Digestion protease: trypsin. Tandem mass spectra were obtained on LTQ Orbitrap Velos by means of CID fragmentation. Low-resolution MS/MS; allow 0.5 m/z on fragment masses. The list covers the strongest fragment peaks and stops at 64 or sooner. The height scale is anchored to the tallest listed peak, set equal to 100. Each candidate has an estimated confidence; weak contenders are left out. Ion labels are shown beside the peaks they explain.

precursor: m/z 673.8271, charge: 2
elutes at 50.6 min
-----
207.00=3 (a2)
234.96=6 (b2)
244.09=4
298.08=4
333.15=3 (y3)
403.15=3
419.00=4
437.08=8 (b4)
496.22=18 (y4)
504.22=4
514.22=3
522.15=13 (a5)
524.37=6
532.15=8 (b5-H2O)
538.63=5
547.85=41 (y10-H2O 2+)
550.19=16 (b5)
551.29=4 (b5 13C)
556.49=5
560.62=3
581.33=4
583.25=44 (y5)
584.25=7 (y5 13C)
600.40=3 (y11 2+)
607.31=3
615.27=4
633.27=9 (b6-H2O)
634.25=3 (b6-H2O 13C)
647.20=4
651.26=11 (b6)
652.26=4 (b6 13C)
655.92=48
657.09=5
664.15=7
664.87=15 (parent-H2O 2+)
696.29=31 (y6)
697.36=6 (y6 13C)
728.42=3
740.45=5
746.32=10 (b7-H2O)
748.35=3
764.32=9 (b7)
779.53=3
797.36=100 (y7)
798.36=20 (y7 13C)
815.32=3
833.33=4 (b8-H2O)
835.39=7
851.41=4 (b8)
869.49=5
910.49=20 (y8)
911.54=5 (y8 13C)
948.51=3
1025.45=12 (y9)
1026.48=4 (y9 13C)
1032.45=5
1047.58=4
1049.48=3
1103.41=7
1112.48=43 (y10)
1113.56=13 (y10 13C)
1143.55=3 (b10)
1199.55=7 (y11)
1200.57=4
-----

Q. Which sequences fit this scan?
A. FSSDITLSYEGK [0.99]

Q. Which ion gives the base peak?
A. mz=797.36; ion=y7; description=the last 7 residues (TLSYEGK), charge 1+

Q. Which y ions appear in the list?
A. y3, y4, y5, y6, y7, y8, y9, y10 and y11.

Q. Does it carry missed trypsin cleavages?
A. It has none.